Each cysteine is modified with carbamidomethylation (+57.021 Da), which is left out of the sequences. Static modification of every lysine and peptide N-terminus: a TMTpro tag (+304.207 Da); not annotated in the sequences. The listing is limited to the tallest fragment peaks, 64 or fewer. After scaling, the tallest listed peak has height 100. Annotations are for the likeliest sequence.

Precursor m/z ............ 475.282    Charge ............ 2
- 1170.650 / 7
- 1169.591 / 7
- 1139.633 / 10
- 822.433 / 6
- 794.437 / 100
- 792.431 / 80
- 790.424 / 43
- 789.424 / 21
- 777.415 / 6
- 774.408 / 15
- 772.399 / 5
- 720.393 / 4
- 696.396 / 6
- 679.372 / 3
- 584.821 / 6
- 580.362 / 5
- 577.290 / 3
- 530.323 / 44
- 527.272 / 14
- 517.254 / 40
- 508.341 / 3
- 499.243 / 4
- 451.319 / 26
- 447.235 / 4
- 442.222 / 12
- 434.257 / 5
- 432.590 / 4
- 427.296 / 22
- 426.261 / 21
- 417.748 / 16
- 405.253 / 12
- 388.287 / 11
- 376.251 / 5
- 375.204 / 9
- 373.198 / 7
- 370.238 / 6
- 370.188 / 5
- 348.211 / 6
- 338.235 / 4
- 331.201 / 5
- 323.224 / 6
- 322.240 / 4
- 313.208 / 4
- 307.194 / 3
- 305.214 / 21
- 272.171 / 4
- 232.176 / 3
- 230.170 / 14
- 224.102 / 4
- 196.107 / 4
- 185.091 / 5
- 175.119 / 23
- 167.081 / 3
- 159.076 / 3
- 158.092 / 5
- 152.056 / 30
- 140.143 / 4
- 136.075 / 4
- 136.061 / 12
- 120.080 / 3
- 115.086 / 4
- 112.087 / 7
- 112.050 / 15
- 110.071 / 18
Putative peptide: not identified
Neutral mass: 948.549 Da

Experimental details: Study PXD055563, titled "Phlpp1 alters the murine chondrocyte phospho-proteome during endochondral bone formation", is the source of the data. Biological source: Mus musculus. Sample conditions: material: chondrocytes; extract: phosphopeptide enriched (Fe-NTA); fraction: 01. For digestion, trypsin was used. Note that the instrument was Orbitrap Fusion Lumos.